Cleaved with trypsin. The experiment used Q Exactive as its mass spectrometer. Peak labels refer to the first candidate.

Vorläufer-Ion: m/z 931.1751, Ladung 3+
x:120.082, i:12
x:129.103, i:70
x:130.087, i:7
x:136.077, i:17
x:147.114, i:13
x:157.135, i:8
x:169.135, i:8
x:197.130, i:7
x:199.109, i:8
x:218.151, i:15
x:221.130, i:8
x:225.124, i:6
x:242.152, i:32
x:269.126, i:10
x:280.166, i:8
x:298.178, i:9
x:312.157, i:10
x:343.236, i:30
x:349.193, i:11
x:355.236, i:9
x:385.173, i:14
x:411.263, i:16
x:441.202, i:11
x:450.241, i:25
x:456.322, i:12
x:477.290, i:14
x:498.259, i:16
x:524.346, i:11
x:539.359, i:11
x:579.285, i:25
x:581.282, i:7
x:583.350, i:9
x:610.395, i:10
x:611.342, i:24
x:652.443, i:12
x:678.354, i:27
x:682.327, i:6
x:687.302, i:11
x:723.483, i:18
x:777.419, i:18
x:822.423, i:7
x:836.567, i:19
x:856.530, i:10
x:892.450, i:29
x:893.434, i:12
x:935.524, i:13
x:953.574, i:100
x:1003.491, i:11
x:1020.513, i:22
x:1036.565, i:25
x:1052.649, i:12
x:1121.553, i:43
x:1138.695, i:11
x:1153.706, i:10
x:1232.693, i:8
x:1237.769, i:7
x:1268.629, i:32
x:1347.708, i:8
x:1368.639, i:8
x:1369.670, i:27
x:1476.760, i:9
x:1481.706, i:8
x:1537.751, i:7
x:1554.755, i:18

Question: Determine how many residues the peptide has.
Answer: 27 residues in total.

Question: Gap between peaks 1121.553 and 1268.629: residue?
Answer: The gap equals 147.076 and corresponds to phenylalanine (F), which has a residue mass of 147.068.

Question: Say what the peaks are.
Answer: y1 +K 147.114, y2 +A 218.151, y3 +M 349.193, y4 +T 450.241, y5 +E 579.285, y6 +V 678.354, y7 +V 777.419, y8 +D 892.450, y9 +Q 1020.513, y10 +T 1121.553, y11 +F 1268.629, y12 +T 1369.670, y14 +GQ 1554.755, b6 610.395, b7 +L 723.483, b8 +I 836.567, b12 1138.695, b13 +V 1237.769, y1-H2O 129.103, y1-NH3 130.087, y9-NH3 1003.491, y14-NH3 1537.751, b4-NH3++ 197.130, a2 157.135, int(PT) 199.109, int(PTV-H2O) 280.166, int(PTV) 298.178, int(PTVL) 411.263, int(PTVLI) 524.346, Imm-F 120.082

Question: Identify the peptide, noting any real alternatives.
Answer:
  AIKPTVLIGTSGVGQTFTQDVVETMAK [high, 99%]

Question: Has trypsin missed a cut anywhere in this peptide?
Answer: None.

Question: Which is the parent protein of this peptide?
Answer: NADP-dependent malic enzyme 4, chloroplastic (NADP-ME4, Q9CA83), residues 464 to 490 (not unique: other genes encoding it, 2).